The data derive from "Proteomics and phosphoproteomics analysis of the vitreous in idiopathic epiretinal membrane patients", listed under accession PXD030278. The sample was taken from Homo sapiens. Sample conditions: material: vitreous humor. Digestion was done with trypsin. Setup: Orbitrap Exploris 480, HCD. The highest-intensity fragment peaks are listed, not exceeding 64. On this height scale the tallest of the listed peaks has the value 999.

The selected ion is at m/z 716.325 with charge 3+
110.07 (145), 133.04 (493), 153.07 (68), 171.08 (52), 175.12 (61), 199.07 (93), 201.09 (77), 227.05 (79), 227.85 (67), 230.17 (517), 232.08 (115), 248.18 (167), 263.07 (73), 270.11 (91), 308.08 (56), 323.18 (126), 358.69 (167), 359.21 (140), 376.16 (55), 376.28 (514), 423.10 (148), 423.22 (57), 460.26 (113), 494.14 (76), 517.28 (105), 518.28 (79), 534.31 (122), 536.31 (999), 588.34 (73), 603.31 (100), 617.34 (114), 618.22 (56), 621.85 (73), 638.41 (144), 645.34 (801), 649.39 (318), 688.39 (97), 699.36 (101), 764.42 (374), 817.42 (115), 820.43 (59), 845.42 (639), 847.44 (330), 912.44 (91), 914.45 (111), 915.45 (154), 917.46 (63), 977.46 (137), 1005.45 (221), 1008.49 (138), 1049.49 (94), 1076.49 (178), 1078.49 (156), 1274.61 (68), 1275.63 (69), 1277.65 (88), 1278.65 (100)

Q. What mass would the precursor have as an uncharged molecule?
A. First m/z − 1.00728, then × 3: 2145.953 Da.

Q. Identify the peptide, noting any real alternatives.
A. [TMT6plex]-ETGQAEC[Carbamidomethyl]AC[Carbamidomethyl]M[Oxidation]DLC[Carbamidomethyl]K[TMT6plex]
Confidence: very strong
Could also be: nothing close

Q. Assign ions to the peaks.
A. 376.28 -> y1 +K[TMT6plex], 536.31 -> y2 +C[Carbamidomethyl], 649.39 -> y3 +L, 764.42 -> y4 +D, 460.26 -> b2 +[TMT6plex]-ET, 517.28 -> b3 +G, 645.34 -> b4 +Q, 845.42 -> b6 +AE, 1005.45 -> b7 +C[Carbamidomethyl], 1076.49 -> b8 +A, 699.36 -> b5-17, 617.34 -> a4, 817.42 -> a6, 977.46 -> a7, 201.09 -> int(AE), 232.08 -> int(C[Carbamidomethyl]A), 263.07 -> int(M[Oxidation]D), 308.08 -> int(C[Carbamidomethyl]M[Oxidation]), 423.10 -> int(C[Carbamidomethyl]M[Oxidation]D), 494.14 -> int(AC[Carbamidomethyl]M[Oxidation]D), 133.04 -> imm C(cam), 230.17 -> tag ion

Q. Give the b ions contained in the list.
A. b2, b3, b4, b6, b7 and b8.

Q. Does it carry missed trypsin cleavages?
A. No missed sites.